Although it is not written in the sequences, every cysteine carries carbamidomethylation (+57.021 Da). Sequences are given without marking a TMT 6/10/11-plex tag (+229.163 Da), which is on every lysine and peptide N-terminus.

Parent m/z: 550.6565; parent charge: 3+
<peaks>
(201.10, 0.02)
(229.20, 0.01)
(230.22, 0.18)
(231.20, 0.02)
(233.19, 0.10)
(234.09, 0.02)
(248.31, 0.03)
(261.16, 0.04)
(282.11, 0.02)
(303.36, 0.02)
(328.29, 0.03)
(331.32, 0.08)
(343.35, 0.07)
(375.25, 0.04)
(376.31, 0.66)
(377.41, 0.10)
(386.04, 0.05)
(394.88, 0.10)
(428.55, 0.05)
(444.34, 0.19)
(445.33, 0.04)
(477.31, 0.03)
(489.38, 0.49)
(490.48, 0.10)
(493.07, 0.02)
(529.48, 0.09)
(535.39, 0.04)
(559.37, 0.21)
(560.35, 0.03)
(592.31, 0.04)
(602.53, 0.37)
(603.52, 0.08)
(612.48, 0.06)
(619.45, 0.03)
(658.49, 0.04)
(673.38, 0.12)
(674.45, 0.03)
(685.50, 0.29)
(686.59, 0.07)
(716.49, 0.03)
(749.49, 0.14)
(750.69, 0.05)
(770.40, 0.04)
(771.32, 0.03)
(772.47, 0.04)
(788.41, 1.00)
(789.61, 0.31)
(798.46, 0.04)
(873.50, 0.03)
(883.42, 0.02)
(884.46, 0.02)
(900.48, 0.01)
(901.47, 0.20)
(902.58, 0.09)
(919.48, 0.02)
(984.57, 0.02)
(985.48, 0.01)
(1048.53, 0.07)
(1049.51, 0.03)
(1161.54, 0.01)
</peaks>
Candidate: TLDNDIM(+15.99)LIK
Estimated probability: 99%
Alternative assignments: nothing close
Monoisotopic mass: 1648.9475 Da | Mass error: +0.1 ppm | Bond coverage: 9 of 9 | Order not shown by the fragments: none
Fragment annotation:
| m/z | ion |
|---|---|
| 376.31 | y1 |
| 489.38 | y2 |
| 602.53 | y3 |
| 749.49 | y4 |
| 375.25 | y4++ |
| 331.32 | b1 |
| 444.34 | b2 |
| 559.37 | b3 |
| 673.38 | b4 |
| 788.41 | b5 |
| 394.88 | b5++ |
| 901.47 | b6 |
| 1048.53 | b7 |
| 1161.54 | b8 |
| 770.40 | b5-H2O |
| 377.41 | y1 isotope |
| 445.33 | b2 isotope |
| 490.48 | y2 isotope |
| 560.35 | b3 isotope |
| 603.52 | y3 isotope |
| 674.45 | b4 isotope |
| 789.61 | b5 isotope |
| 902.58 | b6 isotope |
| 1049.51 | b7 isotope |

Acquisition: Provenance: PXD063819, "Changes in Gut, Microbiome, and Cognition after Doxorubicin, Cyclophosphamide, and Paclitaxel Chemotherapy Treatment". organism=Mus musculus. The digestion used trypsin. Note that the instrument was Orbitrap Eclipse. Expect fragment mass errors of up to 0.5 m/z.